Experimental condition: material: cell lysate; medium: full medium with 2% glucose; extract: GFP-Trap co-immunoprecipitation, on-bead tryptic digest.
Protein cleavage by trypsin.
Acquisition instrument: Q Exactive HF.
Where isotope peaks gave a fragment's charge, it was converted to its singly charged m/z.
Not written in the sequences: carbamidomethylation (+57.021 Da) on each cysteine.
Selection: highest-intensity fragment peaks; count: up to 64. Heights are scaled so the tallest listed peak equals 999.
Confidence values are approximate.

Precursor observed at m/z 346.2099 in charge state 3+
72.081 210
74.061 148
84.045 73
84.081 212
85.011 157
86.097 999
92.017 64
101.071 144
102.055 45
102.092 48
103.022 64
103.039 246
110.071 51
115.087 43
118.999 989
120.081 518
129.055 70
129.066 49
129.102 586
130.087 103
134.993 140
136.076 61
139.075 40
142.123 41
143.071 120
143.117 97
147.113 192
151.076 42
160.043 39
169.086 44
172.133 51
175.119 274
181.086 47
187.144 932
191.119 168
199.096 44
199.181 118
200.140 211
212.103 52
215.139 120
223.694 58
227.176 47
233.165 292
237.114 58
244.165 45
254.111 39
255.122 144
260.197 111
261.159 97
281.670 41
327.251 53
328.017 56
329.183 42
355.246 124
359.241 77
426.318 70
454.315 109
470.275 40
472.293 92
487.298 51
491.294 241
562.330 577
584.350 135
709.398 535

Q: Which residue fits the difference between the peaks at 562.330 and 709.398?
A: It works out to 147.068, which fits phenylalanine (F) (residue mass 147.068).

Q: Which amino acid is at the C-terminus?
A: It is arginine (R).

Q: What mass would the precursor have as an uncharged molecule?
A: Taking the proton mass 1.00728 off the m/z and then multiplying by 3 gives 1035.608 Da.

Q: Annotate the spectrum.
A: y(1) +R at 175.12, y(4) +STK at 491.29, y(5) +A at 562.33, y(5)++ at 281.67, y(6) +F at 709.40, b(2) +TL at 215.14, a(1) at 74.06, a(2) at 187.14, int. LI-CO at 199.18, int. LI at 227.18, int. IF-CO at 233.17, int. IF at 261.16, immonium K-NH3 at 84.08, immonium L/I at 86.10, immonium F at 120.08

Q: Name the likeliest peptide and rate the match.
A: TLIFASTKR (99%)

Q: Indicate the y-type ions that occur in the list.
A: y1, y4, y5 and y6.